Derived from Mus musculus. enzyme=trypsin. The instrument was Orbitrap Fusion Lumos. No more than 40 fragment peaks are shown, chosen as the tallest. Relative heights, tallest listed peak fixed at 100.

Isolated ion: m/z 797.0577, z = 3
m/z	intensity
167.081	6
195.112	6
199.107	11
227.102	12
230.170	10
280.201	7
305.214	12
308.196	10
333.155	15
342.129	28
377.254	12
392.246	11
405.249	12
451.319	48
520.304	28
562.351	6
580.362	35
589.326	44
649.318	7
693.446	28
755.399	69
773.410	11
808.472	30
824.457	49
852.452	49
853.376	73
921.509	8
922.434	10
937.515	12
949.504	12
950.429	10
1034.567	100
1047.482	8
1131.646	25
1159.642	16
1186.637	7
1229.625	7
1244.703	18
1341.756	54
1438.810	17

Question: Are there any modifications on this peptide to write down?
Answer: Yes, report a TMTpro tag on the N-terminus, phosphorylation on S3, phosphorylation on S5 and a TMTpro tag on K15.

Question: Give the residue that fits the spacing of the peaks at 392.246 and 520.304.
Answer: The observed gap, 128.058, agrees with the residue mass of glutamine (Q), 128.059.

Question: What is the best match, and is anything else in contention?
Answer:
1. [TMTpro]-SQS[Phospho]PS[Phospho]PPPLPEDLEK[TMTpro], firm

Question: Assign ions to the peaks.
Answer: y6 = 1034.567, b5-H3PO4 = 853.376, y9 = 1341.756, y1 = 451.319, b3-H3PO4 = 589.326, y2 = 580.362, y4 = 808.472, b2 = 520.304, internal PED = 342.129, y3 = 693.446, y8 = 1244.703, y10 = 1438.810, internal PE = 227.102, internal PPPL = 405.249, tag ion = 305.214, y5 = 937.515, b1 = 392.246, internal PE-CO = 199.107, b6-H3PO4 = 950.429, internal PPL = 308.196, b7-H3PO4 = 1047.482, internal PPLPED = 649.318, internal PP = 195.112, y2-H2O = 562.351

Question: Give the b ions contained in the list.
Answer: b1 and b2.

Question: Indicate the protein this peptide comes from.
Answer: Apoptotic chromatin condensation inducer in the nucleus (Acin1, Q9JIX8), residues 387 to 401.

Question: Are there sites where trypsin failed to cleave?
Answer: No missed sites.